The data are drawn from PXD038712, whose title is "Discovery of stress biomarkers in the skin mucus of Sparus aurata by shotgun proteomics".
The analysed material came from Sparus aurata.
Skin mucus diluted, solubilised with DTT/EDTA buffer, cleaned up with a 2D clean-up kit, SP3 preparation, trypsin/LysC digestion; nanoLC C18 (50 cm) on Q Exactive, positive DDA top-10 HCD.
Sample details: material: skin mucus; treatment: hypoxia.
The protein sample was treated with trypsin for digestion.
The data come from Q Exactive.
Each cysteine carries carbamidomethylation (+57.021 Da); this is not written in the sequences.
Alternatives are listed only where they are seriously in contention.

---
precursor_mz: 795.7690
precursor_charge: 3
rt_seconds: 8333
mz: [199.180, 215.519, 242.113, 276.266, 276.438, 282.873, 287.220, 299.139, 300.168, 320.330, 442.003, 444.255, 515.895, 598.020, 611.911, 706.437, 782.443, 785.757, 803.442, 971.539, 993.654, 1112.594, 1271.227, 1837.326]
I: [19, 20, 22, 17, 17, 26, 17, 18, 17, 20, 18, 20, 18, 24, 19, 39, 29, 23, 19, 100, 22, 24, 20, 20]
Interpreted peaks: y7 803.442, y9 +PA 971.539, b8 782.443, int(GPS) 242.113
Sequence: LGPSTQVVLLSATM(+15.99)PADVLEVTK
Assignment confidence: 60%
Neutral mass: 2384.285 Da